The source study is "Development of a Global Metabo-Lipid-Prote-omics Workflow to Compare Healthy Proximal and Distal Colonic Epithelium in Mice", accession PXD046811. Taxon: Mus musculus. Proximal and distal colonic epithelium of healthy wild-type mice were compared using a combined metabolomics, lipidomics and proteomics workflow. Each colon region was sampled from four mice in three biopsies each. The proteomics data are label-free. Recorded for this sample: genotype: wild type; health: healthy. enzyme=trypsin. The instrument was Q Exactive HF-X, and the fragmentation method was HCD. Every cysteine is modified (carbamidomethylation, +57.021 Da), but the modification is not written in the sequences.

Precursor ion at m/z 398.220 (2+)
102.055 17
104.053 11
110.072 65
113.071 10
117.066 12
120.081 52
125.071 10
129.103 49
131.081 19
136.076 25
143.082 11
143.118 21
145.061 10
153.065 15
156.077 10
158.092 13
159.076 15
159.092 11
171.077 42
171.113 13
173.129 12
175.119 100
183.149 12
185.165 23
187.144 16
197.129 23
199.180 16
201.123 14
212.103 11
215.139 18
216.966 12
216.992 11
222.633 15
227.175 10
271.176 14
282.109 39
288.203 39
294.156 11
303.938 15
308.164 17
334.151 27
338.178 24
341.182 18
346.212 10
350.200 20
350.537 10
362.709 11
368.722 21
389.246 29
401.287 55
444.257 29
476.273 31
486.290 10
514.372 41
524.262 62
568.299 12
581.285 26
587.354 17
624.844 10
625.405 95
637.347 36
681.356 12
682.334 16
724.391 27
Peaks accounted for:
175.119 → y1
524.262 → b5
158.092 → y1-NH3
197.129 → a2
102.055 → imm(E)
Top candidate: (pyro)-QLEGLPR 35% or SGSYLIR 15% or something else 50%